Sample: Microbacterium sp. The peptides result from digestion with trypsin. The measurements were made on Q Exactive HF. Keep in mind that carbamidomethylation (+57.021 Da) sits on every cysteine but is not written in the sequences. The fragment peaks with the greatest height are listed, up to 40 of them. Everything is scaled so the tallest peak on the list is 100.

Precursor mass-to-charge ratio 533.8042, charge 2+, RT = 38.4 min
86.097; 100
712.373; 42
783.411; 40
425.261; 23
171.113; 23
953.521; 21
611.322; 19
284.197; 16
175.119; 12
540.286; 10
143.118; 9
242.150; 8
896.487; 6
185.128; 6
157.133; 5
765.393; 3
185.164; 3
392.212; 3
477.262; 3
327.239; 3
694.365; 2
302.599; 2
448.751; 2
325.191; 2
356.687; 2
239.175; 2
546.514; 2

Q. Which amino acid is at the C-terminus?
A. Arginine, R.

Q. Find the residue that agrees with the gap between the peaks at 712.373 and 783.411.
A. Gap: 71.038 | Match: alanine (A) | Residue mass: 71.037

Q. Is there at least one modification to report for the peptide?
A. Negative.

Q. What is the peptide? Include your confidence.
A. IGLATADHIR, 0.99

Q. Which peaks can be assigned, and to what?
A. immonium L/I 86.10; y6 712.37; y7 783.41; y3 425.26; b2 171.11; y9 953.52; y5 611.32; b3 284.20; y1 175.12; y4 540.29; a2 143.12; int GLA 242.15; y8 896.49; int LA 185.13; int LA-CO 157.13; y7-H2O 765.39; y7++ 392.21; y9++ 477.26; y6-H2O 694.37; y8++ 448.75; y6++ 356.69

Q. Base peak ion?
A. m/z 86.097: immonium L/I, the immonium ion of leucine or isoleucine.